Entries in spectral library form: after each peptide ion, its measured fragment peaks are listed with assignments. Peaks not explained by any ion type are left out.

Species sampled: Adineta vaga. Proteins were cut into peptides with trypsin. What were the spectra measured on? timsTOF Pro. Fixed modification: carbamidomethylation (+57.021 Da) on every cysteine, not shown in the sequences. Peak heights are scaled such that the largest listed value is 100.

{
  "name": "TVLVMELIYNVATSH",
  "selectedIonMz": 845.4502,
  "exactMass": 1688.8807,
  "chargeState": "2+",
  "mass_to_charge": [314.211, 344.160, 344.200, 356.217, 360.159, 374.176, 413.275, 415.196, 473.242, 487.261, 514.264, 611.278, 628.308, 655.349, 673.362, 758.449, 768.430, 786.403, 786.445, 791.372, 899.535, 904.451, 1017.541, 1146.587, 1277.622, 1376.692],
  "ab": [20, 21, 10, 14, 13, 8, 18, 20, 19, 7, 35, 7, 30, 33, 33, 7, 15, 11, 8, 100, 14, 50, 29, 17, 33, 16],
  "annotation": ["b3", "y3", "internal-LVM", "internal-ELI", "internal-VME", "internal-MEL", "b4", "y4", "internal-LVME", "internal-MELI", "y5", "y6-NH3", "y6", "b6-H2O", "b6", "a7", "b7-H2O", "y14-NH3²⁺", "b7", "y7", "b8", "y8", "y9", "y10", "y11", "y12"]
}
ID confidence: 0.99

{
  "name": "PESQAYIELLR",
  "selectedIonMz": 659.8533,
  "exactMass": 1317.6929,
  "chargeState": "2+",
  "mass_to_charge": [199.109, 227.105, 314.136, 414.201, 442.194, 513.232, 530.334, 643.415, 648.296, 650.856, 651.346, 676.298, 772.349, 789.386, 806.474, 877.514, 900.413, 1005.573, 1092.603, 1221.648, 1222.641],
  "ab": [13, 9, 23, 10, 14, 26, 38, 37, 10, 9, 12, 30, 10, 9, 100, 65, 10, 16, 81, 9, 11],
  "annotation": ["a2", "b2", "b3", "a4", "b4", "b5", "y4", "y5", "a6", "precursor-H2O²⁺", "precursor-NH3²⁺", "b6", "b7-NH3", "b7", "y6", "y7", "b8-H2O", "y8", "y9", "y10", "y10 isotope"]
}
ID confidence: 0.99

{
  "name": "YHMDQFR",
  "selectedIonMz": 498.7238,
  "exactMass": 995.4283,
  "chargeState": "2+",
  "mass_to_charge": [269.107, 273.134, 301.129, 411.669, 417.191, 432.171, 433.219, 450.247, 489.716, 490.211, 512.193, 547.196, 548.244, 565.271, 675.258, 696.313, 833.368],
  "ab": [2, 8, 20, 1, 38, 10, 3, 15, 3, 5, 2, 5, 2, 29, 3, 100, 8],
  "annotation": ["internal-HM", "a2", "b2", "b6²⁺", "y6²⁺", "b3", "y3-NH3", "y3", "precursor-H2O²⁺", "precursor-NH3²⁺", "internal-HMDQ", "b4", "y4-NH3", "y4", "b5", "y5", "y6"]
}
ID confidence: 0.99

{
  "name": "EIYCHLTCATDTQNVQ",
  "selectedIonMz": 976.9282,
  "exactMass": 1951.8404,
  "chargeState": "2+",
  "mass_to_charge": [246.146, 342.179, 344.154, 360.190, 443.225, 459.185, 470.239, 488.251, 572.269, 589.294, 682.787, 687.290, 703.291, 704.324, 724.302, 724.807, 733.312, 788.335, 797.338, 805.370, 816.372, 845.354, 845.853, 854.360, 854.861, 859.377, 876.407, 894.887, 895.388, 899.408, 903.894, 917.420, 967.924, 968.417, 1019.410, 1036.437, 1059.437, 1077.448, 1148.482, 1231.525, 1249.533, 1250.539, 1364.560, 1465.612],
  "ab": [8, 7, 8, 15, 6, 16, 10, 22, 8, 25, 8, 8, 11, 26, 6, 6, 17, 20, 30, 13, 23, 15, 25, 61, 70, 4, 12, 26, 40, 11, 100, 27, 20, 34, 5, 10, 6, 18, 23, 7, 12, 13, 10, 6],
  "annotation": ["y2", "y3-H2O", "internal-TQN", "y3", "internal-TQNV", "internal-DTQN", "y4-H2O", "y4", "y5-NH3", "y5", "b11²⁺", "y6-NH3", "b5", "y6", "b12-H2O²⁺", "b12-H2O²⁺ isotope", "b12²⁺", "y7-NH3", "b13²⁺", "y7", "b6", "b14-H2O²⁺", "b14-NH3²⁺", "b14²⁺", "b14²⁺ isotope", "y8-NH3", "y8", "b15-H2O²⁺", "b15-NH3²⁺", "b7-H2O", "b15²⁺", "b7", "precursor-H2O²⁺", "precursor-NH3²⁺", "y9-NH3", "y9", "b8-H2O", "b8", "b9", "b10-H2O", "b10", "b10 isotope", "b11", "b12"]
}
ID confidence: 0.99